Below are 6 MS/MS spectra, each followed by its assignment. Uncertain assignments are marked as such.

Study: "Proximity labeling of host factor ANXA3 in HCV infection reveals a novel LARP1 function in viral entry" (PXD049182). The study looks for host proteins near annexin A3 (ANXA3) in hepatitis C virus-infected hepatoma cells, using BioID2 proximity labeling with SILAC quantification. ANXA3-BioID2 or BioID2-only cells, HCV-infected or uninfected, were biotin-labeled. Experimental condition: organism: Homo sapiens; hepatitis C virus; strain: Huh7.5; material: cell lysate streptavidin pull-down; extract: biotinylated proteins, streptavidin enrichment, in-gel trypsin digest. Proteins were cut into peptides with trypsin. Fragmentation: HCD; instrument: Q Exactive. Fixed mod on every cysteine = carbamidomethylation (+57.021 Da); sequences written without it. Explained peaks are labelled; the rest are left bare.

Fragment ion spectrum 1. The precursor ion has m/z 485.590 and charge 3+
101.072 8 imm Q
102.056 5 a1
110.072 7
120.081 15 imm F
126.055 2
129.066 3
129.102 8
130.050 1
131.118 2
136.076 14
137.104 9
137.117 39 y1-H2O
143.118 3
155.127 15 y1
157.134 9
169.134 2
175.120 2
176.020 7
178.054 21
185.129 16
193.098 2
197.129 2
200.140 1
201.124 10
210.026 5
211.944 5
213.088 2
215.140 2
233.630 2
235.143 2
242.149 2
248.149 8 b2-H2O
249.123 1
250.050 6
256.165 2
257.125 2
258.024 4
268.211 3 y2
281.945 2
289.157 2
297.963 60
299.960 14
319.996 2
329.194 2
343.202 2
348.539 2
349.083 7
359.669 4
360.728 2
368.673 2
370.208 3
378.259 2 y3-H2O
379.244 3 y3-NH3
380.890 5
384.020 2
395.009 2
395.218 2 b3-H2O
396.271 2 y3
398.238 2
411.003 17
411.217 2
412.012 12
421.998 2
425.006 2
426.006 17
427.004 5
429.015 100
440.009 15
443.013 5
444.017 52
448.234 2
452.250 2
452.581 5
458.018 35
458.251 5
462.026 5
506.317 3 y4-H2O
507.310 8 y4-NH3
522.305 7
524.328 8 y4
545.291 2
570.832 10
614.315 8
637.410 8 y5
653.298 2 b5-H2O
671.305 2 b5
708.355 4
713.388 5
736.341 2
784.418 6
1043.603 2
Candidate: EK(+8.01)FEEM(+15.99)IQQIK(+8.01) (strong, 90%)
Monoisotopic mass: 1453.7458 Da
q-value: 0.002
Neutral mass: 1453.748 Da
Order taken from the database: E1-E5

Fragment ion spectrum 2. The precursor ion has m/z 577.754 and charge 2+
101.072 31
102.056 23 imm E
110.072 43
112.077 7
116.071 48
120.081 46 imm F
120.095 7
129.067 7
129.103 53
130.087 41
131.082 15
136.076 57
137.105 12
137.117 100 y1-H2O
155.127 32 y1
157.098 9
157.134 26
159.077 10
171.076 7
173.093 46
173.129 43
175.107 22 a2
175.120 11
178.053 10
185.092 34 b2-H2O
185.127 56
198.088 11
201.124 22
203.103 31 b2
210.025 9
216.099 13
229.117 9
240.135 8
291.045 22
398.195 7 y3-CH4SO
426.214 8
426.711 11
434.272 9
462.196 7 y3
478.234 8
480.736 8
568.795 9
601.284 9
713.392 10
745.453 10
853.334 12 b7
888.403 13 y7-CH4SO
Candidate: TTVEDFCM(+15.99)K(+8.01) (weak, 55%); something unlisted (weak, 45%)
Neutral mass: 1153.493 Da

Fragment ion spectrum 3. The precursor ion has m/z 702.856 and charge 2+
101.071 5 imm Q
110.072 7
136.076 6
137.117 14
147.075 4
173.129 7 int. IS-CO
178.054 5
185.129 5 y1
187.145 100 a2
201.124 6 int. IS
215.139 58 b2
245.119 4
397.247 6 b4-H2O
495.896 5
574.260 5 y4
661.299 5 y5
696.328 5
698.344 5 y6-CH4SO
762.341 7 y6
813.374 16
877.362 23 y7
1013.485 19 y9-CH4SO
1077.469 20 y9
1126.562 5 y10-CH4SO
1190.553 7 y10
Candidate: TIISLDTSQM(+15.99)NR(+10.01) (very strong, 99%)
Monoisotopic mass: 1403.6954 Da
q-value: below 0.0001
Neutral mass: 1403.697 Da
Order taken from the database: T1-I2, S4-L5, Q9-N11

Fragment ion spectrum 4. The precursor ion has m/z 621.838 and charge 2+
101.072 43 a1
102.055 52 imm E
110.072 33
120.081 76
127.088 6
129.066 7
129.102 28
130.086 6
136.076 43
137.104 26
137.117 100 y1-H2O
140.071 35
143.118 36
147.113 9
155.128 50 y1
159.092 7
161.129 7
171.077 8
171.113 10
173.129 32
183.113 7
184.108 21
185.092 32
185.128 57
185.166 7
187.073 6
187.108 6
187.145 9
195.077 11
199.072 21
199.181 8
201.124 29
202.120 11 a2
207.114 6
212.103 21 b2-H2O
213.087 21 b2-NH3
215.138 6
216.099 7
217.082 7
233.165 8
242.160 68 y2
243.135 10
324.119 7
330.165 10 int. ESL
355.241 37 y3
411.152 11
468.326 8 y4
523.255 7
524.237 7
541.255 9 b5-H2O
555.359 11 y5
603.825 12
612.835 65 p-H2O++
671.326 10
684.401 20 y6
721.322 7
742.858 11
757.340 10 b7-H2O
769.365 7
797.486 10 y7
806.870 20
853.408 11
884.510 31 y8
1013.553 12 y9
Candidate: QTESLESLLSK(+8.01) (very strong, 99%)
Monoisotopic mass: 1241.6594 Da
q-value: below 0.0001
Neutral mass: 1241.661 Da
Order taken from the database: Q1-T2

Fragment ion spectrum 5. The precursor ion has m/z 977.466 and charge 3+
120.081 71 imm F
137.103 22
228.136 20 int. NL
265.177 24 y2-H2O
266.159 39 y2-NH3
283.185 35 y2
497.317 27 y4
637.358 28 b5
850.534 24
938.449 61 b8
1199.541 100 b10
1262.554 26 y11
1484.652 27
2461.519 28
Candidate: R(+10.01)LLEDGEDFNLGDALDSSNSM(+15.99)QTIQK(+8.01) (weak, 60%); something unlisted (weak, 40%)
Neutral mass: 2929.376 Da

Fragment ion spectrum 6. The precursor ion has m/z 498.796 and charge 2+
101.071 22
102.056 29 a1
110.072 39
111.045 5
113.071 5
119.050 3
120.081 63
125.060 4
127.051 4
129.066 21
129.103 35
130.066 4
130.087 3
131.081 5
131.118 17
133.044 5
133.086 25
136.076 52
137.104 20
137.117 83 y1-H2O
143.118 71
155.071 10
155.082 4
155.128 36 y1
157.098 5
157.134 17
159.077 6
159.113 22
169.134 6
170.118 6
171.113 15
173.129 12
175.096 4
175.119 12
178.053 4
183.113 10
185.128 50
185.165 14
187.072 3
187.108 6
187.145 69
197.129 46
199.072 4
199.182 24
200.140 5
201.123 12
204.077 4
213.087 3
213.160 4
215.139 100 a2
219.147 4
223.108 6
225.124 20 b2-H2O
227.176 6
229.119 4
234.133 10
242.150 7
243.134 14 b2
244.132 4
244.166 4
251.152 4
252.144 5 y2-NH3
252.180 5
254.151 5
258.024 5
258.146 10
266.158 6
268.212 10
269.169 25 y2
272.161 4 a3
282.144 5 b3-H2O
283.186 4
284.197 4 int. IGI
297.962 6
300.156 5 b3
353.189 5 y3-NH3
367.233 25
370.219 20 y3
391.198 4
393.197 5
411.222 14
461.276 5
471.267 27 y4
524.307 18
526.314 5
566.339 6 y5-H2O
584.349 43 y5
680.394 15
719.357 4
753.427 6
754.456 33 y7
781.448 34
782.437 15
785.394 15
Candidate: EIGILTTNK(+8.01) (very strong, 99%)
Monoisotopic mass: 995.5743 Da
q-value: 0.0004
Neutral mass: 995.577 Da
Order taken from the database: E1-I2